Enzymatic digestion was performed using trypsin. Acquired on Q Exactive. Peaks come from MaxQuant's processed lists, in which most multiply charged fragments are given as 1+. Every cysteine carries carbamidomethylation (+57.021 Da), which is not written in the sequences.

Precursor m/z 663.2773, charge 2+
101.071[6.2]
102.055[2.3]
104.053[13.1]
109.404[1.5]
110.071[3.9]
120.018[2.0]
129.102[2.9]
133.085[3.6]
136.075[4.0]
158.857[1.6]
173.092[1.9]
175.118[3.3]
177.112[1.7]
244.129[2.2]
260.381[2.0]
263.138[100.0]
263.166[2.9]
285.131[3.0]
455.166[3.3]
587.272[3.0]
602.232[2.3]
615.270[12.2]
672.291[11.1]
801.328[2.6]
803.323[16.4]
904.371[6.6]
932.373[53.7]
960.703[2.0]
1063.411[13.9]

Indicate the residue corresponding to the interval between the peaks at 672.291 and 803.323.
Gap 131.032: methionine (M), residue mass 131.040.

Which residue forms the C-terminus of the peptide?
Phenylalanine (F)

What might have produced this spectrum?
MAQFHGMEMPF
ID confidence: 98%

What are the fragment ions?
101.07 Q immonium; 102.06 E immonium; 104.05 M immonium; 110.07 H immonium; 263.14 y2; 455.17 int. HGME; 587.27 a5; 615.27 b5; 672.29 b6; 803.32 b7; 932.37 b8; 1063.41 b9

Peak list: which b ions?
b5, b6, b7, b8 and b9.

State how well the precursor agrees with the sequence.
The error is -0.2 ppm, given a calculated m/z of 663.2774.

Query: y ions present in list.
y2.